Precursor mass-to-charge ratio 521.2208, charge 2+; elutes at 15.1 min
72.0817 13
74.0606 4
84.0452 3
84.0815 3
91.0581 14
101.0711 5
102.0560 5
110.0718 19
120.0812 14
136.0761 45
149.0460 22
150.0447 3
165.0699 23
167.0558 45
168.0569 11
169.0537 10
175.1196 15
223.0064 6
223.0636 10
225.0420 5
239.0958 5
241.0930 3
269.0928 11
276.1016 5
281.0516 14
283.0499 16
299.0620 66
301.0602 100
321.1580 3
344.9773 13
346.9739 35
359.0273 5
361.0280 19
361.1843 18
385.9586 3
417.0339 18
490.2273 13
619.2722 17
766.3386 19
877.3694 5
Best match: M(ox)QFEEGER
Confidence: 0.99
Modifications: oxidation on M1
Formula: C42H64N12O17S
Error: +3.6 ppm
Bonds covered: 5 of 7
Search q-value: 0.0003
Protein match: Saccharopine dehydrogenase [NADP(+), L-glutamate-forming] (SMACR_02595, A0A8S9A061)
Protein's organism: Sordaria macrospora
Precursor neutral mass: 1040.427 Da
Order not shown by the fragments: M1-Q2, G6-E7
Interpreted peaks: y(1) 175.1196, y(3) 361.1843, y(4) 490.2273, y(5) 619.2722, y(6) 766.3386, b(2) 276.1016, y(7)-NH3 877.3694, Imm-E-H2O 84.0452, Imm-Q 101.0711, Imm-E 102.0560, Imm-F 120.0812

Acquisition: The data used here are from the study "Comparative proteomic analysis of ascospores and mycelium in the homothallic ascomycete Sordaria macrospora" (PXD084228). Material from Sordaria macrospora was analysed. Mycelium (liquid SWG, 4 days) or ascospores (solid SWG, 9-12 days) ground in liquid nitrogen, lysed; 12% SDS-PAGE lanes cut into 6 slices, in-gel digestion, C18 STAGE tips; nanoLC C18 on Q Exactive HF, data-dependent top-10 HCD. Experimental condition: genotype: wild type; medium: SWG medium. Enzymatic digestion was performed using trypsin. The instrument in this experiment was Q Exactive HF; ions were fragmented by HCD.